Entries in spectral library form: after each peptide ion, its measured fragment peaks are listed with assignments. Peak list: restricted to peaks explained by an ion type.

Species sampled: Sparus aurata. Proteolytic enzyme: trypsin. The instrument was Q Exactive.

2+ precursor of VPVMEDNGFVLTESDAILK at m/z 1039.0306
147.112 31 y1
169.133 69 a2
197.128 100 b2
260.197 32 y2
296.196 69 b3
457.211 29 int(PVME)
572.238 36 int(PVMED)
876.467 24 y8
989.444 27 b9
989.547 64 y9
1030.526 31 precursor-NH3^2
1088.506 38 b10
1088.613 52 y10
1292.716 36 y12
1521.777 38 y14
1650.806 34 y15
1781.848 52 y16
Reliability: 0.99

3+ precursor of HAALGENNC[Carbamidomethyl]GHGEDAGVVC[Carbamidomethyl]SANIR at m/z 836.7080
175.119 19 y1
181.108 37 a2
209.103 100 b2
262.130 30 b3-H2O
280.140 30 b3
393.224 23 b4
560.317 24 y5
720.344 35 y6
819.414 38 y7
975.498 37 y9
1046.542 35 y10
1058.449 22 y20^2
1186.016 18 y23^2
1347.628 44 y13
1348.628 49 y13+i
1541.696 19 y15
Reliability: 0.99